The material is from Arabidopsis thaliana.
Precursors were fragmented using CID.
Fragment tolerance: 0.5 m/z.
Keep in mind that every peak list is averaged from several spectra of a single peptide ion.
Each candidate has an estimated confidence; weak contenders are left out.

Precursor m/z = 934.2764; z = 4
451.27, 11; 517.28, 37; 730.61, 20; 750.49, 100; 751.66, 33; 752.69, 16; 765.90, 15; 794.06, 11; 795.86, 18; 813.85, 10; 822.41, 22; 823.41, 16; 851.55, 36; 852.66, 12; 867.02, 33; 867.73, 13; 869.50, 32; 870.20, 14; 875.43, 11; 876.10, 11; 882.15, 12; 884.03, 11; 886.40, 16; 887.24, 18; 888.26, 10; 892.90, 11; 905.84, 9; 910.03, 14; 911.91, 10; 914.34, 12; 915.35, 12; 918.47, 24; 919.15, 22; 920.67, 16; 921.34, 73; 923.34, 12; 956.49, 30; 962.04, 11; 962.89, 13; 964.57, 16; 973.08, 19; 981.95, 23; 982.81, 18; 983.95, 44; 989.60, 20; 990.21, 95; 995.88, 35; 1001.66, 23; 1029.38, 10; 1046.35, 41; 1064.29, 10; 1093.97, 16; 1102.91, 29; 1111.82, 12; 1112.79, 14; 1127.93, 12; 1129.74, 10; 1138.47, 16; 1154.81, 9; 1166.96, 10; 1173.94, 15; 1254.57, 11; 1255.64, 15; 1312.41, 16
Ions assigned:
ion	m/z
y1	451.27
b2	517.28
y4	750.49
y4+i	751.66
y5	851.55
y5+i	852.66
y13(2+)	867.02
y6	964.57
y15(2+)	981.95
b17(2+)	1001.66
y16(2+)	1046.35
y17(2+)	1102.91
y7	1111.82
y18(2+)	1138.47
b23(2+)	1312.41
Leading candidate: [+304.2054]-LVPTDNSGLGNSALQTEPIIAQVFLTPTTK[+304.2054] - good
PTMs: an iTRAQ 8-plex tag on the N-terminus and an iTRAQ 8-plex tag on K30 | Formula: C153[13C]14H277N41[15N]2O52 | Theoretical neutral mass: 3733.0763 Da | Matched intensity: 33% | Bonds covered: 11 of 29 | Source protein: Glutamate synthase 1 [NADH], chloroplastic (GLT1, Q9LV03) | Order not shown by the fragments: L1-V2, P3-S12, T16-E17, P18-V23, P27-T29